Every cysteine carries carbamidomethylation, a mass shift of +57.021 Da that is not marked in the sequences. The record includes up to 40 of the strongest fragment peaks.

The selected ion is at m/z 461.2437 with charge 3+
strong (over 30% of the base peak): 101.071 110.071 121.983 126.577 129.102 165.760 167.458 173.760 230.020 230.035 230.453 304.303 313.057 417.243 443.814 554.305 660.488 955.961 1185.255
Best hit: KSQHQLENLER, probability 60% or none of these, probability 40%
Peak assignments: Imm-Q 101.07; Imm-H 110.07; y3 417.24

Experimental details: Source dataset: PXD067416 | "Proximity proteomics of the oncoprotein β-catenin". The biological source of the sample is Homo sapiens. Sample conditions: strain: HEK293T; material: cells, streptavidin pull-down of biotinylated proteins; treatment: biotin; dose: 500 µM biotin; time: 0.5 h biotin labelling; medium: DMEM with 10% fetal bovine serum. The digesting enzyme was trypsin. Mass spectrometer LTQ Orbitrap Velos, fragmentation HCD.